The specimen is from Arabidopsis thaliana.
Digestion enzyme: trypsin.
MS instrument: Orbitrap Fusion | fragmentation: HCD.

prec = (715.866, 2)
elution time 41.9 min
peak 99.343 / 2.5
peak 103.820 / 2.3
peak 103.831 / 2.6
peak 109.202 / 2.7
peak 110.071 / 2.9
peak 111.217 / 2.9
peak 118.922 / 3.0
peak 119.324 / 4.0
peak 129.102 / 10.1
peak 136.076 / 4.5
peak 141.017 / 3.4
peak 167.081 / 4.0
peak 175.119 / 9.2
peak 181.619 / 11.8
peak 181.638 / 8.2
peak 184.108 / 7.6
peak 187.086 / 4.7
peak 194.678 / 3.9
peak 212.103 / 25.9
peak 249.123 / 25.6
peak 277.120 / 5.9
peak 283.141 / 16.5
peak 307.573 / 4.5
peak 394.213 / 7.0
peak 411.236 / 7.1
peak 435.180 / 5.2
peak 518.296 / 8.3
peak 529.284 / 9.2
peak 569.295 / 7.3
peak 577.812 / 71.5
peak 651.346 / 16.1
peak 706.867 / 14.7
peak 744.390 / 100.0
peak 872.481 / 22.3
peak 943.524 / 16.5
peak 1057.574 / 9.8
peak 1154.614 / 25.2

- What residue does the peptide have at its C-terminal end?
  Arginine (R)

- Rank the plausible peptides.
  EFPNAKPETLER
Probability: 99%

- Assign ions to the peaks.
  y1	175.12
internal PN-CO	184.11
internal PN	212.10
a2	249.12
b2	277.12
internal PNA	283.14
internal PNAK	411.24
y4	518.30
y9 2+	529.28
y10-NH3 2+	569.30
y10 2+	577.81
y11 2+	651.35
prec-H2O 2+	706.87
y6	744.39
y7	872.48
y8	943.52
y9	1057.57
y10	1154.61

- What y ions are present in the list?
  y1, y4, y6, y7, y8, y9, y10 and y11.

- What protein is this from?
  AT5G66420 protein (At5g66420, Q9FJZ7), residues 470 to 481 (other genes whose proteins hold it: 3).

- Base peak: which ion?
  m/z 744.390 is labelled y6, which refers to the last 6 residues (PETLER), charge 1+.

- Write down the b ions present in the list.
  b2.